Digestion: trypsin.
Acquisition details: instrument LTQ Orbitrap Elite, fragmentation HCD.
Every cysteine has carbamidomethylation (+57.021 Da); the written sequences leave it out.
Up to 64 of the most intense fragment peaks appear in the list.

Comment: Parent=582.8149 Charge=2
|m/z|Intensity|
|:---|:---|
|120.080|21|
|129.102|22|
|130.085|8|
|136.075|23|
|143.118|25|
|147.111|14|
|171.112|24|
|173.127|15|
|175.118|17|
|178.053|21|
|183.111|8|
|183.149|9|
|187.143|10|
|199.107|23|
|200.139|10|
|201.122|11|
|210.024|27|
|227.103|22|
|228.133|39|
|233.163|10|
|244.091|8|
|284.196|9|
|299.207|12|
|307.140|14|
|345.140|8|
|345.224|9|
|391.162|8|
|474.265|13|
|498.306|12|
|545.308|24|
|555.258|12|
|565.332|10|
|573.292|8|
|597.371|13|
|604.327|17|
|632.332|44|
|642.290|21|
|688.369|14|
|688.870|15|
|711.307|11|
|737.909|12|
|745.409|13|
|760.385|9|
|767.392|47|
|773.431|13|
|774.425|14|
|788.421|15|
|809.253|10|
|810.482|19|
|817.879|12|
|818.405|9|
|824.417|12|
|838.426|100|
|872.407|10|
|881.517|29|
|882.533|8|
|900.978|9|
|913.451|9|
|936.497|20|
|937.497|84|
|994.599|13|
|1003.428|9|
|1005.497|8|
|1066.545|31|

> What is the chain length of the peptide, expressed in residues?
The peptide is 11 residues long.

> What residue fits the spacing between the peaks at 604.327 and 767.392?
The two peaks differ by 163.065; this matches tyrosine (Y), residue mass 163.063.

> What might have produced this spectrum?
GGLVAYTNEIK
ID confidence: 99%

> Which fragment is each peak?
838.43 → y7
937.50 → y8
767.39 → y6
228.13 → b3
136.08 → imm Y
129.10 → y1-H2O
604.33 → y5
147.11 → y1
200.14 → a3
284.20 → internal LVA
345.14 → internal TNE
130.09 → y1-NH3

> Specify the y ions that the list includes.
y1, y5, y6, y7 and y8.

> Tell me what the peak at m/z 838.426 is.
mz=838.426; ion=y7; description=the last 7 residues (AYTNEIK), charge 1+

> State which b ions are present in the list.
b3.